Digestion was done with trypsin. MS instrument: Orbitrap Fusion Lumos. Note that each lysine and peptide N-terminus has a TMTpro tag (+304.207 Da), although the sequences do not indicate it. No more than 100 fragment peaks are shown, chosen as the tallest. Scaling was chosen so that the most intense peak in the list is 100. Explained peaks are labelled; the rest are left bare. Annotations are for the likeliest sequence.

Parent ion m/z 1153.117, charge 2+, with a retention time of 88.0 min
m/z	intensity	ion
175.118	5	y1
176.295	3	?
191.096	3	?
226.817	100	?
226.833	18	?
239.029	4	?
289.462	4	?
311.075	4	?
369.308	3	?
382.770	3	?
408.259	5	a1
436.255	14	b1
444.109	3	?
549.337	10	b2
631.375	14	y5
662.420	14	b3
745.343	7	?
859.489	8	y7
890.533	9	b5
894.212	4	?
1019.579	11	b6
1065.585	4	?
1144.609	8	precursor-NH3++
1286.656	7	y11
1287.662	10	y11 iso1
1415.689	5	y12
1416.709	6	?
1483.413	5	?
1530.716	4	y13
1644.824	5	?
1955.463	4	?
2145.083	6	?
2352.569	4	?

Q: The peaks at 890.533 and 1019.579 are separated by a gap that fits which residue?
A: Delta = 129.046; match: glutamate (E) (residue mass 129.043).

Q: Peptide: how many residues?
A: It contains 17 residues.

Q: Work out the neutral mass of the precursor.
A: 2304.219 Da, which is the difference m/z − 1.00728 multiplied by 2.

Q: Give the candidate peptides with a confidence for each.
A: MLLLDEPTNDLDIETLR
P(correct): 0.99